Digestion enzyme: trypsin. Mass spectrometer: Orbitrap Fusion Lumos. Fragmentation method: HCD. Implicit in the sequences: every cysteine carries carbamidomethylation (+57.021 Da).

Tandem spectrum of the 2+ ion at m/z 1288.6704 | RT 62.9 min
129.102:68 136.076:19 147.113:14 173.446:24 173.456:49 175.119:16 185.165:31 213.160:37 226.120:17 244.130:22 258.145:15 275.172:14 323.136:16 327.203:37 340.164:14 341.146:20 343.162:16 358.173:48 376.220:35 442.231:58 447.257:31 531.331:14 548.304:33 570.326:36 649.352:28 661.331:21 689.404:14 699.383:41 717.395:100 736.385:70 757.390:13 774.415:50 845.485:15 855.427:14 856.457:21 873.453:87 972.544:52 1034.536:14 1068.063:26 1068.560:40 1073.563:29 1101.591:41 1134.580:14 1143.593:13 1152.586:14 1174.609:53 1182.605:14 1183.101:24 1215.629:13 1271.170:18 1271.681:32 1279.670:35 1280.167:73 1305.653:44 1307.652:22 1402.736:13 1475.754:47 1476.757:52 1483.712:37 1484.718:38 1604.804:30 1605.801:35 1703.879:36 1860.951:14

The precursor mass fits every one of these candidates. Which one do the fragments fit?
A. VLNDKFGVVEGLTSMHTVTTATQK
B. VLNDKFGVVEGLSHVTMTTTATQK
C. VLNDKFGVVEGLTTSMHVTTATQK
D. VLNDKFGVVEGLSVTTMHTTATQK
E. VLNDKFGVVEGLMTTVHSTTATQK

The peptide is VLNDKFGVVEGLMTTVHSTTATQK (E).

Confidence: 99%
Assigned peaks: y1-H2O 129.102, y1 147.113, a2 185.165, b2 213.160, internal-DK 244.130, y2-NH3 258.145, y2 275.172, b3 327.203, internal-LND 343.162, internal-NDK 358.173, y3 376.220, b4 442.231, y4 447.257, y5 548.304, b5 570.326, y6 649.352, a6 689.404, b6-H2O 699.383, b6 717.395, y7 736.385, b7-NH3 757.390, b7 774.415, y8-H2O 855.427, b8-NH3 856.457, y8 873.453, b9 972.544, y20++ 1068.063, y20++ M+1 1068.560, y10 1073.563, b10 1101.591, y11 1174.609, y22++ 1182.605, y22++ M+1 1183.101, b23++ 1215.629, parent-H2O++ 1279.670, parent-NH3++ 1280.167, y12 1305.653, b13 1402.736, y14 1475.754, y14 M+1 1476.757